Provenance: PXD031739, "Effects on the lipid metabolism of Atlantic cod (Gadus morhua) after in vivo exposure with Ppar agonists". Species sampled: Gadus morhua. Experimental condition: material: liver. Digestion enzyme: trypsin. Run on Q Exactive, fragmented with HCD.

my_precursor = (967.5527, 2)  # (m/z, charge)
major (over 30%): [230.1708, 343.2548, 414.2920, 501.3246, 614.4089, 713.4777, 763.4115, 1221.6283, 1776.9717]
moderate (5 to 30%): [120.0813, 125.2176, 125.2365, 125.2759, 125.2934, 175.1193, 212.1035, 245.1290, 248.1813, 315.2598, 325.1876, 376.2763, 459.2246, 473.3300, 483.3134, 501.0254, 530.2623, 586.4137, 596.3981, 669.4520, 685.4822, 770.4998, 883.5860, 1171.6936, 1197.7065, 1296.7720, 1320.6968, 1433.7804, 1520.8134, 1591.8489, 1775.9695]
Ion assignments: y1 (175.1193), y6 (763.4115), y10 (1221.6283), y11 (1320.6968), y12 (1433.7804), y13 (1520.8134), y14 (1591.8489), b1 (343.2548), b2 (414.2920), b3 (501.3246), b4 (614.4089), b5 (713.4777), b9 (1171.6936), b3-H2O (483.3134), b4-H2O (596.3981), a1 (315.2598), a3 (473.3300), a4 (586.4137), a5 (685.4822), int PF (245.1290), int PFVD (459.2246), int PFVDA (530.2623), imm. F (120.0813), cleaved tag (230.1708)
Match: [TMT6plex]-LASLVPFVDAFQLER
Confidence in the match: 0.99
Modified residues: a TMT 6/10/11-plex tag on the N-terminus | Mass error: +1.7 ppm | Backbone bonds with an ion: 7 of 14 | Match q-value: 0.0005 | Protein match: Eukaryotic translation initiation factor 3 subunit A (EIF3A, A0A8C5B1G4) | Organism: Gadus morhua | Neutral mass: 1933.091 Da | Order taken from the database: P6-D9, A10-E14